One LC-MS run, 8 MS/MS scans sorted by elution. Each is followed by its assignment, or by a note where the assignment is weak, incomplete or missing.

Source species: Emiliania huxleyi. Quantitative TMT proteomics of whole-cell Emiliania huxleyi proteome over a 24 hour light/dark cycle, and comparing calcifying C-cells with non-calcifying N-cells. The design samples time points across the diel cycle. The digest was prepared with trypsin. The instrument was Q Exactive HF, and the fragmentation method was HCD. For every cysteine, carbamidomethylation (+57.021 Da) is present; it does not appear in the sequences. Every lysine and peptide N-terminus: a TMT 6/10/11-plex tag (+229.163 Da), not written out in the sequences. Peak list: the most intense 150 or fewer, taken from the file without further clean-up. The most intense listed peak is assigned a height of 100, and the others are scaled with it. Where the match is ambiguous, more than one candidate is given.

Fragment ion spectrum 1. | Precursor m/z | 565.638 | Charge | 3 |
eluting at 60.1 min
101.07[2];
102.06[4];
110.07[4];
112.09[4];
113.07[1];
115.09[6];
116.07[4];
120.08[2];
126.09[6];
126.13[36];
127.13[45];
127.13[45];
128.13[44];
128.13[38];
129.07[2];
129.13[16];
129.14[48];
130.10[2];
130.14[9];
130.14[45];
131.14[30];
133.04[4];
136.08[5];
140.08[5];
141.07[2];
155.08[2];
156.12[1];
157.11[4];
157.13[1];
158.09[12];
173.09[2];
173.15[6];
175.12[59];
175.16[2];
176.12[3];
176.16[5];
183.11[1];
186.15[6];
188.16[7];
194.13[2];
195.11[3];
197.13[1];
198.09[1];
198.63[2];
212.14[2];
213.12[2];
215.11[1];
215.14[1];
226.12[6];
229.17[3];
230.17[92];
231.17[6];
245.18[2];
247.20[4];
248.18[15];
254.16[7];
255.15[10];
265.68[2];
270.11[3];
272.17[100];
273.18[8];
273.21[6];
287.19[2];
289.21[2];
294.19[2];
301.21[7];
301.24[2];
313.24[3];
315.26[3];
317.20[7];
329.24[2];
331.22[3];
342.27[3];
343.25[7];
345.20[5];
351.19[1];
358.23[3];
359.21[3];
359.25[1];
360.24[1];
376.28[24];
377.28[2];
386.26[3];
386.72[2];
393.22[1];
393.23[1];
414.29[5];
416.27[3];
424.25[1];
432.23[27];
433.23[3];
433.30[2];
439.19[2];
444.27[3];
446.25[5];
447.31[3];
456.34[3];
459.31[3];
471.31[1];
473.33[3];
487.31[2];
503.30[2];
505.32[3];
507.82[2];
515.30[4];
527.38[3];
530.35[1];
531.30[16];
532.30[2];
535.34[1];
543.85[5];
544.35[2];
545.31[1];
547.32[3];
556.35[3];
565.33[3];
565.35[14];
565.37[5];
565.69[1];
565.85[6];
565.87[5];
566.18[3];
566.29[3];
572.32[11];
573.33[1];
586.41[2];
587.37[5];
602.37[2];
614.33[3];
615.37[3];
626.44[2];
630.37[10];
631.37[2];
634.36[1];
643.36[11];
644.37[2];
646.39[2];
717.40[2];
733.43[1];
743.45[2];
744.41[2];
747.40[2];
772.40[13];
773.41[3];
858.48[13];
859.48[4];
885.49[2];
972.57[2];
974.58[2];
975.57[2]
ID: unknown

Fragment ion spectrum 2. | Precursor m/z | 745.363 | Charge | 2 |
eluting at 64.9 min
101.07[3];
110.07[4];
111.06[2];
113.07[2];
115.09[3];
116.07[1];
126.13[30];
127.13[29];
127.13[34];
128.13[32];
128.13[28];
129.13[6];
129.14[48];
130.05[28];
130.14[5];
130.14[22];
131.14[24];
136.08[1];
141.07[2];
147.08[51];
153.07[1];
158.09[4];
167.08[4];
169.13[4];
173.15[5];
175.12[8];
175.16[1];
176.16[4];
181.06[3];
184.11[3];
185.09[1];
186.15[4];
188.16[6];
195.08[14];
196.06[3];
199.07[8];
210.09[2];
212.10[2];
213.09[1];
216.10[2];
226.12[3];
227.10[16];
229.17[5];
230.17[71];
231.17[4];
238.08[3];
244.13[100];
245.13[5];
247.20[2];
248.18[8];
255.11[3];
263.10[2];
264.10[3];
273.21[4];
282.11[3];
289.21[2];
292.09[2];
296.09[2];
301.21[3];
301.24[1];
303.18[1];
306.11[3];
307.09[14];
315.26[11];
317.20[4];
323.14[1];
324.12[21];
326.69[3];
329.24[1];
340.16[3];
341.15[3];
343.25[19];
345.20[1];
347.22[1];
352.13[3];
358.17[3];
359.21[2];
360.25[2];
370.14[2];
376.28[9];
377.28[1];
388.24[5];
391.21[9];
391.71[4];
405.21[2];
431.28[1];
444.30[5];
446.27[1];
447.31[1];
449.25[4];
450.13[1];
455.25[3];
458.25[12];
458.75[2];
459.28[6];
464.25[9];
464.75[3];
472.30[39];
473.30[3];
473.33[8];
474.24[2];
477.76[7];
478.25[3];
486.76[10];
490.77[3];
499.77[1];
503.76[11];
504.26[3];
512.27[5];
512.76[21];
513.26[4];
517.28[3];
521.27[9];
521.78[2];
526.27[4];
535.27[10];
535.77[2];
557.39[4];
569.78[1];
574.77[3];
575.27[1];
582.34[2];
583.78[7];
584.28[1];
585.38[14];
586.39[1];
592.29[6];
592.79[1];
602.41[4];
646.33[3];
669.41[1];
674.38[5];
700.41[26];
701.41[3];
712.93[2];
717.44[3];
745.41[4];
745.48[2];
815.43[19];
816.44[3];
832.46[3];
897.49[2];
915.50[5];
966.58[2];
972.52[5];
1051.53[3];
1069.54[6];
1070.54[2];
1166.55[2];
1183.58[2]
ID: no peptide assigned

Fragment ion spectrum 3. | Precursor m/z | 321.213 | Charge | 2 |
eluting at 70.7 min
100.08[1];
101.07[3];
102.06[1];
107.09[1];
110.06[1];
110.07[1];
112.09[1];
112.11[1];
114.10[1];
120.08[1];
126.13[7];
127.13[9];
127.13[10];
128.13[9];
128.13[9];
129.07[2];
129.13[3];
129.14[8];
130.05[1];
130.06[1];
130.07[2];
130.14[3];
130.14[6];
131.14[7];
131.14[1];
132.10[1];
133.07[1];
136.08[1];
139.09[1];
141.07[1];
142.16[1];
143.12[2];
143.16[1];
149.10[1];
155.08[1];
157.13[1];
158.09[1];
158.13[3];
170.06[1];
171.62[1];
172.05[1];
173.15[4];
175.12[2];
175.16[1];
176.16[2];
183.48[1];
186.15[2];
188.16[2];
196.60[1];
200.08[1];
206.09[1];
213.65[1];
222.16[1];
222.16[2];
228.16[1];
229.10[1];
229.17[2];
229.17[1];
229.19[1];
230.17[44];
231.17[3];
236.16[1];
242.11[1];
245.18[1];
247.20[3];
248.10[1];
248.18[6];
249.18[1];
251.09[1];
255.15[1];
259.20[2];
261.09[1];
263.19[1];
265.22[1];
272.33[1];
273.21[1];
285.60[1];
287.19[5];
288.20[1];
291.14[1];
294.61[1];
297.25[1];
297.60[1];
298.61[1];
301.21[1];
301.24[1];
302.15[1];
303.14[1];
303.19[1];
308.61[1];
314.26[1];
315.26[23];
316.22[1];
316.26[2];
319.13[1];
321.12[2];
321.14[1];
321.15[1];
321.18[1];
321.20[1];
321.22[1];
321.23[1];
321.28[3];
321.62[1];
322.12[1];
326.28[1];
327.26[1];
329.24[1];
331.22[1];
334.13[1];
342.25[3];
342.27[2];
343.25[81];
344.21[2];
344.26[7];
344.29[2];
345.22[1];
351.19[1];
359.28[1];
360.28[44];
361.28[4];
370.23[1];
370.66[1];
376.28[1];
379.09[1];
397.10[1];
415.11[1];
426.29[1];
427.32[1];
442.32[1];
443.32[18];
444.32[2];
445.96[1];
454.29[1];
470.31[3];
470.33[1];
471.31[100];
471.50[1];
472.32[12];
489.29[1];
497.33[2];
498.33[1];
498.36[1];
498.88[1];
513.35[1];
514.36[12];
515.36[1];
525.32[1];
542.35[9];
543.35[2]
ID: unknown

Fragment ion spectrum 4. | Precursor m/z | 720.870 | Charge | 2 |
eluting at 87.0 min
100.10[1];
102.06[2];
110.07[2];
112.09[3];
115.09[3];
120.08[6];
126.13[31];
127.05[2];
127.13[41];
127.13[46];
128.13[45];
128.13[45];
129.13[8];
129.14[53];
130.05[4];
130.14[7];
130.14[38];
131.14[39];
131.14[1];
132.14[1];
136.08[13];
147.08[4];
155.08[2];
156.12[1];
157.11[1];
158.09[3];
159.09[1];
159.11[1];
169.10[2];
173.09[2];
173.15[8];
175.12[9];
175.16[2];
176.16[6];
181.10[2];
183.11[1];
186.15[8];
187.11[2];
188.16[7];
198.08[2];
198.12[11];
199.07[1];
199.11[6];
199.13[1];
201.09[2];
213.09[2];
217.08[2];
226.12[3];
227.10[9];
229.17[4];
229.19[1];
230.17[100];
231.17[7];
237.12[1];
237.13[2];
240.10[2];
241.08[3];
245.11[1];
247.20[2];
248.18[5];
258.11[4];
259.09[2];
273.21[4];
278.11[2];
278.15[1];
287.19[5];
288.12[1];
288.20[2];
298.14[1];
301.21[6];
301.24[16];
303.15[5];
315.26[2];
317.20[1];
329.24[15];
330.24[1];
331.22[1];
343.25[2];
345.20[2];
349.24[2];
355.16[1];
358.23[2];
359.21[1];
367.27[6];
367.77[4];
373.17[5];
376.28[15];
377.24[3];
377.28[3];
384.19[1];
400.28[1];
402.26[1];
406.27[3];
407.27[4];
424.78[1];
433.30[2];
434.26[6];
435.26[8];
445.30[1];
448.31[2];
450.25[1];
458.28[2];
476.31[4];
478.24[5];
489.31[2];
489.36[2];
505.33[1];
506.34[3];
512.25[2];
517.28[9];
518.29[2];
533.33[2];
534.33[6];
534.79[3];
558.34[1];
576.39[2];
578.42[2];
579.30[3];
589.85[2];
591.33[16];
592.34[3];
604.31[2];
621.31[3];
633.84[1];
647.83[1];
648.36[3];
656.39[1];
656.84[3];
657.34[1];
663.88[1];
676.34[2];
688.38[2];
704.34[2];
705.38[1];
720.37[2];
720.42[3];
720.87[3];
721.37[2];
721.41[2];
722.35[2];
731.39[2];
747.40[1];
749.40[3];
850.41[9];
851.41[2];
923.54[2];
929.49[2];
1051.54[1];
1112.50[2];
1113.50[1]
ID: VFDGTYRPEQ (0.80)
Peak identities: 147.08 y(1); 373.17 y(3); 850.41 y(7); 1112.50 y(9); 329.24 b(1); 476.31 b(2); 591.33 b(3); 648.36 b(4); 749.40 b(5); 534.79 b(7) 2+; 647.83 b(9) 2+; 258.11 y(2)-H2O; 259.09 y(2)-NH3; 355.16 y(3)-H2O; 512.25 y(4)-NH3; 731.39 b(5)-H2O; 1051.54 b(7)-NH3; 301.24 a(1); 448.31 a(2); 721.41 a(5); 720.87 parent 2+; 478.24 internal-GTYR; 102.06 E immonium; 112.09 R-NH3 immonium; 120.08 F immonium; 136.08 Y immonium; 230.17 whole tag; 126.13 reporter ion; 127.13 reporter ion; 127.13 reporter ion; 128.13 reporter ion; 128.13 reporter ion; 129.13 reporter ion; 129.14 reporter ion; 130.14 reporter ion; 130.14 reporter ion; 131.14 reporter ion; 131.14 reporter ion; 132.14 reporter ion isotope; 231.17 whole tag isotope; 330.24 b(1) isotope; 592.34 b(3) isotope; 721.37 parent 2+ isotope; 851.41 y(7) isotope; 1113.50 y(9) isotope

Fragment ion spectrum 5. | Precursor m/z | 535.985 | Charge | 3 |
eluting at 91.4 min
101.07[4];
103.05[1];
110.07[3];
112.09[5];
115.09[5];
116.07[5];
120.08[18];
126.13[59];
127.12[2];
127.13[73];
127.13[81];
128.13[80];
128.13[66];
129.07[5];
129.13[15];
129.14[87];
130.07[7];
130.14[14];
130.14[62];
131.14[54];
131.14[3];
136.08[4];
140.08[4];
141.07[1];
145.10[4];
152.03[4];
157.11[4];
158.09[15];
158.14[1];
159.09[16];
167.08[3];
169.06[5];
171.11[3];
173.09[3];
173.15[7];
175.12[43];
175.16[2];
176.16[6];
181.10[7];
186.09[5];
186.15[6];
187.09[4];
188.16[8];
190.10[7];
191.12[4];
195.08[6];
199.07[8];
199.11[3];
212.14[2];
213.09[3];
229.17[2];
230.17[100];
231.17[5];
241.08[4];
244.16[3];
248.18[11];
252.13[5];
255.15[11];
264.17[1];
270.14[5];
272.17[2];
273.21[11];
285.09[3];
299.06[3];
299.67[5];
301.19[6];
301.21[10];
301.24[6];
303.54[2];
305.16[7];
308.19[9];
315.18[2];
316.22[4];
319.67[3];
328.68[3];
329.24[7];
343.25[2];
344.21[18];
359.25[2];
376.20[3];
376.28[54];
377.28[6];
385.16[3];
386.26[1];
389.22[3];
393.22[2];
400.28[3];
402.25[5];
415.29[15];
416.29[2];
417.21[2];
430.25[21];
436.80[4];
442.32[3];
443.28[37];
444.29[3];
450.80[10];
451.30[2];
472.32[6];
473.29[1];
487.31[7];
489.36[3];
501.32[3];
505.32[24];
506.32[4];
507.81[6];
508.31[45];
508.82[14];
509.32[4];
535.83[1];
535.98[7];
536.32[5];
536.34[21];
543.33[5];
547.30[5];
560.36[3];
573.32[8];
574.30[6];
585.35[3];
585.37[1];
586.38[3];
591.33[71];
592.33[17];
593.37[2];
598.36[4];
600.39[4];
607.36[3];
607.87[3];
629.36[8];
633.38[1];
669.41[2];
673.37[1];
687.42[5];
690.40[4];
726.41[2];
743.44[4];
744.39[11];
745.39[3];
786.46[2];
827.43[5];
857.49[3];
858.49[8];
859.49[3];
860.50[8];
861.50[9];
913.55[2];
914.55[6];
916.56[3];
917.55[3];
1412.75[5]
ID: AELKDPTAFR (0.95)
Modifications: only the fixed ones
Monoisotopic mass: 1604.9292 Da
Backbone bonds with an ion: 7 of 9
Peak identities: 175.12 y(1); 393.22 y(3); 591.33 y(5); 301.21 b(1); 430.25 b(2); 543.33 b(3); 450.80 b(4) 2+; 508.31 b(5) 2+; 607.36 b(7) 2+; 157.11 y(1)-H2O; 158.09 y(1)-NH3; 305.16 y(2)-NH3; 376.20 y(3)-NH3; 573.32 y(5)-H2O; 574.30 y(5)-NH3; 598.36 b(7)-H2O 2+; 273.21 a(1); 402.25 a(2); 535.98 parent 3+; 252.13 internal-PTA-H2O; 270.14 internal-PTA; 417.21 internal-PTAF; 586.38 internal-LKD; 600.39 internal-ELK; 112.09 R-NH3 immonium; 120.08 F immonium; 230.17 whole tag; 126.13 reporter ion; 127.12 reporter ion; 127.13 reporter ion; 127.13 reporter ion; 128.13 reporter ion; 128.13 reporter ion; 129.13 reporter ion; 129.14 reporter ion; 130.14 reporter ion; 130.14 reporter ion; 131.14 reporter ion; 131.14 reporter ion; 231.17 whole tag isotope; 451.30 b(4) 2+ isotope; 508.82 b(5) 2+ isotope; 509.32 b(5) 2+ 2nd isotope; 536.32 parent 3+ isotope; 592.33 y(5) isotope; 607.87 b(7) 2+ isotope

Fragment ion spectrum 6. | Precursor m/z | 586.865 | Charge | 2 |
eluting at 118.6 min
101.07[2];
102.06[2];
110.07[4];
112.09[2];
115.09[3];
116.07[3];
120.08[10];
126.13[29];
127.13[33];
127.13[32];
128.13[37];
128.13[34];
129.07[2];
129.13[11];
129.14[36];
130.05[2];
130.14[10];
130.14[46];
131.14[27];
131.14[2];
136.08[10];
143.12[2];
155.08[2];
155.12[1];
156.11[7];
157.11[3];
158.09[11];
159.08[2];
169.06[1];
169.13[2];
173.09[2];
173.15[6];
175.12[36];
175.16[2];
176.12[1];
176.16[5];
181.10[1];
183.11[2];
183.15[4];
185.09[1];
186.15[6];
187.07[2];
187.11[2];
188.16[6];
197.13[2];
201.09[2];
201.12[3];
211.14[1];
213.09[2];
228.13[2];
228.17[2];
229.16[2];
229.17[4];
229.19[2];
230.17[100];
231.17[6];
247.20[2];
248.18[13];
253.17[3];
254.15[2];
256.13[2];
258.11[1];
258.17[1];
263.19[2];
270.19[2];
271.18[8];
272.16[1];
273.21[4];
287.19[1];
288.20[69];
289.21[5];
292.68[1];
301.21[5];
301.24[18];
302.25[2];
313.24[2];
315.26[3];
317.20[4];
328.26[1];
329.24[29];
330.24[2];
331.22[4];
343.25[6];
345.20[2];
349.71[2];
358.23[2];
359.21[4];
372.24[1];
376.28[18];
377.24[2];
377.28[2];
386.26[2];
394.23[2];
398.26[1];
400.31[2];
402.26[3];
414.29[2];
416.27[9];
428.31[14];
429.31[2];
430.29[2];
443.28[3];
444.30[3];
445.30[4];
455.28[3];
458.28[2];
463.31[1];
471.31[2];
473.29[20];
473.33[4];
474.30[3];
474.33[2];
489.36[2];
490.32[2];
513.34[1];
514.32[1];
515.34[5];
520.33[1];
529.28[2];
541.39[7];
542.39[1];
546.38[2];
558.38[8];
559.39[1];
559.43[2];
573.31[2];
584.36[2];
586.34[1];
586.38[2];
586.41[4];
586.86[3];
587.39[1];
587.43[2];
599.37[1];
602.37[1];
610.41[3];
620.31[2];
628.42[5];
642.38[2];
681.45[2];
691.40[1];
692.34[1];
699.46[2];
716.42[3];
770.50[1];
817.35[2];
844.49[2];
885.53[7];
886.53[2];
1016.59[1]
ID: VVLSAADIR (0.95)
Modifications: only the fixed ones
Monoisotopic mass: 1171.7128 Da
Backbone bonds with an ion: 8 of 8
Peak identities: 175.12 y(1); 288.20 y(2); 844.49 y(8); 329.24 b(1); 428.31 b(2); 541.39 b(3); 628.42 b(4); 699.46 b(5); 770.50 b(6); 885.53 b(7); 157.11 y(1)-H2O; 158.09 y(1)-NH3; 270.19 y(2)-H2O; 271.18 y(2)-NH3; 610.41 b(4)-H2O; 681.45 b(5)-H2O; 301.24 a(1); 400.31 a(2); 586.86 parent 2+; 254.15 internal-LSA-H2O; 258.11 internal-AAD; 272.16 internal-LSA; 112.09 R-NH3 immonium; 230.17 whole tag; 126.13 reporter ion; 127.13 reporter ion; 127.13 reporter ion; 128.13 reporter ion; 128.13 reporter ion; 129.13 reporter ion; 129.14 reporter ion; 130.14 reporter ion; 130.14 reporter ion; 131.14 reporter ion; 131.14 reporter ion; 176.12 y(1) isotope; 231.17 whole tag isotope; 289.21 y(2) isotope; 302.25 a(1) isotope; 330.24 b(1) isotope; 429.31 b(2) isotope; 542.39 b(3) isotope; 886.53 b(7) isotope

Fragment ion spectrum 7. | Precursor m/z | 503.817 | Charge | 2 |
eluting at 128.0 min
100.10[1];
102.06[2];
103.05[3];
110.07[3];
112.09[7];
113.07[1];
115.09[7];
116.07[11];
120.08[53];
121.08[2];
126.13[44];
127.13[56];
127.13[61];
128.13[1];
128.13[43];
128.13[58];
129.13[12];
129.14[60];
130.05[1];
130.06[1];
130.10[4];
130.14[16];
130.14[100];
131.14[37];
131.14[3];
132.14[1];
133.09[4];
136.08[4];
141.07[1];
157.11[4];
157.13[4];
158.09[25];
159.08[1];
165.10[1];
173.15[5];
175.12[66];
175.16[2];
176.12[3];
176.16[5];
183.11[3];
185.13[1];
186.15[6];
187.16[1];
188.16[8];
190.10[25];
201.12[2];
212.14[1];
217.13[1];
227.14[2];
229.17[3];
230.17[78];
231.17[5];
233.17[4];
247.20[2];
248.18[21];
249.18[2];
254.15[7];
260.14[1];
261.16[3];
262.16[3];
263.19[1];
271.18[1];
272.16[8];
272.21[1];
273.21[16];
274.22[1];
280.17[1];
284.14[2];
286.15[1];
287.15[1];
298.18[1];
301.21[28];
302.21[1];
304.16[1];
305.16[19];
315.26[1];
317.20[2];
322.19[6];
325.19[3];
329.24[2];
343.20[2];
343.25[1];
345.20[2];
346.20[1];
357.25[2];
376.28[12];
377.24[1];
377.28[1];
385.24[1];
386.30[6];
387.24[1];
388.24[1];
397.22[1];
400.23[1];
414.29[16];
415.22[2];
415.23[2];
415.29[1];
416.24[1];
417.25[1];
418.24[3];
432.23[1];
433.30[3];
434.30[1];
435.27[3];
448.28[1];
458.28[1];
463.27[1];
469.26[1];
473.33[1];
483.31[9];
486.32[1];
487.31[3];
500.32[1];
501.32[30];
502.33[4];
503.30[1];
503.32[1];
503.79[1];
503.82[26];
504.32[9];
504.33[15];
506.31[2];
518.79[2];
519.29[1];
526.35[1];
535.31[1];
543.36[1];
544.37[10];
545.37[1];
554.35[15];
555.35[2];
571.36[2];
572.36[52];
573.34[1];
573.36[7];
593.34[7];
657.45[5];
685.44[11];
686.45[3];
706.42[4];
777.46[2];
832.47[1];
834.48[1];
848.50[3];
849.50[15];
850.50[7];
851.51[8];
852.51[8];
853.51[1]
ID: AISAIFR (0.90)
Modifications: only the fixed ones
Monoisotopic mass: 1005.6174 Da
Backbone bonds with an ion: 6 of 6
Peak identities: 175.12 y(1); 322.19 y(2); 435.27 y(3); 506.31 y(4); 593.34 y(5); 706.42 y(6); 301.21 b(1); 414.29 b(2); 501.32 b(3); 572.36 b(4); 685.44 b(5); 157.11 y(1)-H2O; 158.09 y(1)-NH3; 305.16 y(2)-NH3; 418.24 y(3)-NH3; 483.31 b(3)-H2O; 554.35 b(4)-H2O; 273.21 a(1); 386.30 a(2); 473.33 a(3); 544.37 a(4); 657.45 a(5); 503.82 parent 2+; 141.07 internal-SA-H2O; 157.13 internal-AI-CO; 159.08 internal-SA; 183.11 internal-IS-H2O; 185.13 internal-AI; 201.12 internal-IS; 233.17 internal-IF-CO; 254.15 internal-ISA-H2O; 261.16 internal-IF; 272.16 internal-ISA; 385.24 internal-ISAI; 112.09 R-NH3 immonium; 120.08 F immonium; 230.17 whole tag; 126.13 reporter ion; 127.13 reporter ion; 127.13 reporter ion; 128.13 reporter ion; 128.13 reporter ion; 128.13 reporter ion; 129.13 reporter ion; 129.14 reporter ion; 130.14 reporter ion; 130.14 reporter ion; 131.14 reporter ion; 131.14 reporter ion; 121.08 F immonium isotope; 132.14 reporter ion isotope; 176.12 y(1) isotope; 231.17 whole tag isotope; 274.22 a(1) isotope; 302.21 b(1) isotope; 415.29 b(2) isotope; 502.33 b(3) isotope; 504.32 parent 2+ isotope; 545.37 a(4) isotope; 555.35 b(4)-H2O isotope; 573.36 b(4) isotope; 686.45 b(5) isotope

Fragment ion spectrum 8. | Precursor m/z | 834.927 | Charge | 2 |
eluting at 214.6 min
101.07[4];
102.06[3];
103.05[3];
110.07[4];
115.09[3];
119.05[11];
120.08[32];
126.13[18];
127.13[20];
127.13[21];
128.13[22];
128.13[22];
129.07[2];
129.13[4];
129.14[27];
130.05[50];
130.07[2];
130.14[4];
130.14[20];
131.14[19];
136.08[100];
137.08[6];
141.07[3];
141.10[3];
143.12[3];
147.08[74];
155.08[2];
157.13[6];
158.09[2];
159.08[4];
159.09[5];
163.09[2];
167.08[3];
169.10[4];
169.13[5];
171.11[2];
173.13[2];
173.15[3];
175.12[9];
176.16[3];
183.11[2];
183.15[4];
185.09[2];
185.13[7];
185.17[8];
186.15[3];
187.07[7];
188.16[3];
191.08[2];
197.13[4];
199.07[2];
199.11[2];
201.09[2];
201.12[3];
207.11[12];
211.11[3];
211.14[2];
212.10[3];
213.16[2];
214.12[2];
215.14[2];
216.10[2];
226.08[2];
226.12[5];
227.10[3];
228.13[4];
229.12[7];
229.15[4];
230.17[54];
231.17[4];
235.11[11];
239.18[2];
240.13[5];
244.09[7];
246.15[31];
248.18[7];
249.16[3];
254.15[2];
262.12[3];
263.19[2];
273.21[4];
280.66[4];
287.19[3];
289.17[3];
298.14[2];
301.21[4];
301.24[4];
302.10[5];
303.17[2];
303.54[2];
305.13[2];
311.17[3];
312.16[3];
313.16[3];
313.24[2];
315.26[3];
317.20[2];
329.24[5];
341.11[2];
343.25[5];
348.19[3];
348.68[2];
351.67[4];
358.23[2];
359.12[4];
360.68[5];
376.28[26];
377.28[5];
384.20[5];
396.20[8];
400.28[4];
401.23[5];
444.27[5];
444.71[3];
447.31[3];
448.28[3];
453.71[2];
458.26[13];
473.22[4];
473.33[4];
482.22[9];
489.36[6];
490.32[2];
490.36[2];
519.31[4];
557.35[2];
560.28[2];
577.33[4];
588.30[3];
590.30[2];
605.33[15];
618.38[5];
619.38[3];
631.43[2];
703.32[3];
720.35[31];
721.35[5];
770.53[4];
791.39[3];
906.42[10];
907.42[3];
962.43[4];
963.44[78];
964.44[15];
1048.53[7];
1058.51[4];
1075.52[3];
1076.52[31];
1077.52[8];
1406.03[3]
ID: none found